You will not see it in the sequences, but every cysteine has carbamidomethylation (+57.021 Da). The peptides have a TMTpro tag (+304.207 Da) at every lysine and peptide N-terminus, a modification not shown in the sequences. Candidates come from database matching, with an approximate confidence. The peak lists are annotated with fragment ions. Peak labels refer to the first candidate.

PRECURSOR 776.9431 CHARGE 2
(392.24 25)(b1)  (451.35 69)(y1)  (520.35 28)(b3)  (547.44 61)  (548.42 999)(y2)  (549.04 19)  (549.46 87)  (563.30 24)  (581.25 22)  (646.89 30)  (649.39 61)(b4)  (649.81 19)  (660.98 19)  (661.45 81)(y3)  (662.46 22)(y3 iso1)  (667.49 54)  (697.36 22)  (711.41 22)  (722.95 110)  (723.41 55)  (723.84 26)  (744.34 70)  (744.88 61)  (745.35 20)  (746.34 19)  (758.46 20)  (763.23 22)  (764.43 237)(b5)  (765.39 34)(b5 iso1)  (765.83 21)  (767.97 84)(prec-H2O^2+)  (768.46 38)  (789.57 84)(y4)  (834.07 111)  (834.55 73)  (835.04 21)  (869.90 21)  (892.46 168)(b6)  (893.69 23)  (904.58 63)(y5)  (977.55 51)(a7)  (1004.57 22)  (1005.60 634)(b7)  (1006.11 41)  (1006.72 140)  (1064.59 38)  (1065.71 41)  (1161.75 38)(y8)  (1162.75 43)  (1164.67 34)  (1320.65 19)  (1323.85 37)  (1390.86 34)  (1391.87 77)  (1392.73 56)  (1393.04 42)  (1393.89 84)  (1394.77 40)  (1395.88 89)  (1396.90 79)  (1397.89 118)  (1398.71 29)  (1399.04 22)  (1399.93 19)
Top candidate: SGAEDQIPK, probability 99%
Mods: only the fixed ones; Monoisotopic mass: 1551.8754 Da; Error: -2.4 ppm; Measured neutral mass: 1551.872 Da; Stretches of unproven order: G2-A3

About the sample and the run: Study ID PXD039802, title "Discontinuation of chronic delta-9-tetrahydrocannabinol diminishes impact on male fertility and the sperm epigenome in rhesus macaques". This one is from Macaca mulatta. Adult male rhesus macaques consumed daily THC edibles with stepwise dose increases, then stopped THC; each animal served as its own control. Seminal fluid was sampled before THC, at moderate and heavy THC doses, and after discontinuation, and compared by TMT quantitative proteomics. Experimental condition: run type: fraction series; material: seminal fluid; mixed conditions: pre-THC, moderate THC, heavy THC and post-discontinuation samples plus pooled reference. The protein sample was treated with trypsin for digestion. Note that the instrument was Orbitrap Fusion. Fragments were measured at unit resolution, so match them within 0.5 m/z.